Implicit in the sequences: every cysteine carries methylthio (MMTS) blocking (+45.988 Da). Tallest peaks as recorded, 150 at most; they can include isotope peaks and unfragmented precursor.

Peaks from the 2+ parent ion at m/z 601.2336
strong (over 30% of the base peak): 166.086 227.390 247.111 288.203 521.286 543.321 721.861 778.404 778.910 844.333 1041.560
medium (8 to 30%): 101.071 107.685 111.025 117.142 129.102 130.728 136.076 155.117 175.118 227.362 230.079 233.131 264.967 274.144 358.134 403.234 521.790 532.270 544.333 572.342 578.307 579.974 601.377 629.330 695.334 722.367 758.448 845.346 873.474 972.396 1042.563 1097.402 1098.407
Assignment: NDQCYEDIR (prob. 0.99)
Molecular formula: C47H72N14O19S2
Bonds covered: 7 of 8
Organism: Homo sapiens
Observed mass: 1200.453 Da
Order not fixed by the main ion series: N1-D2
Assignments: 288.203 (y2); 844.333 (y6); 230.079 (b2); 175.118 (y1); 358.134 (b3); 972.396 (y7); 136.076 (immonium Y); 695.334 (y5); 532.270 (y4); 403.234 (y3); 101.071 (immonium Q)

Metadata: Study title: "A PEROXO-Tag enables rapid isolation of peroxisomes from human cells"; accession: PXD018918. Organism(s): Homo sapiens. Sample details: strain: HEK293T; material: whole-cell lysate; extract: none (whole-cell digest); pool: Control-PEROXO and HA-PEROXO cells combined, high pH fractionated. Cleavage enzyme: trypsin. Acquisition was done on Q Exactive HF-X.